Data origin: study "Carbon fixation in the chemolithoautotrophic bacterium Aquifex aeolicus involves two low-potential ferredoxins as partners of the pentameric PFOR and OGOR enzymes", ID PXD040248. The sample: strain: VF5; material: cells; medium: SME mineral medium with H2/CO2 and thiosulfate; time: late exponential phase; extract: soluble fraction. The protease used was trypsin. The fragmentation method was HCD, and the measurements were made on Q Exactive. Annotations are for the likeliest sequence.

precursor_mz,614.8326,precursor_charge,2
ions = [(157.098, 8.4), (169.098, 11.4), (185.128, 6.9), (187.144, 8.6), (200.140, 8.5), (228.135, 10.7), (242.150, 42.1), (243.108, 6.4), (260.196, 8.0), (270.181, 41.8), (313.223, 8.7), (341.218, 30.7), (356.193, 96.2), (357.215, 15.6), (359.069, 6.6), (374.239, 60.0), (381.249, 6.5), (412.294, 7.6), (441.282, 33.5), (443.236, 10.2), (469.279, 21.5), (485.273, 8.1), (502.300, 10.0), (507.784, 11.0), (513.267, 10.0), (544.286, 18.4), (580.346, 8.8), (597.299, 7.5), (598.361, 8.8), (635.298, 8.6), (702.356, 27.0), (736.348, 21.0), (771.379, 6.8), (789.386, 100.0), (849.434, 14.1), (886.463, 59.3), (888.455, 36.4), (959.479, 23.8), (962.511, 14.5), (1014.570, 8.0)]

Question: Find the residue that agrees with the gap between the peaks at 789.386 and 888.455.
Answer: Delta = 99.069; match: valine (V) (residue mass 99.068).

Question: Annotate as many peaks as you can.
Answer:
m/z 443.236: y4
m/z 544.286: y5
m/z 702.356: y7
m/z 789.386: y8
m/z 888.455: y9
m/z 157.098: b2
m/z 270.181: b3
m/z 341.218: b4
m/z 771.379: y8-H2O
m/z 313.223: a4

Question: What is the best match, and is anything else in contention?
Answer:
  GVLAVSSATGNPR (prob. 0.90)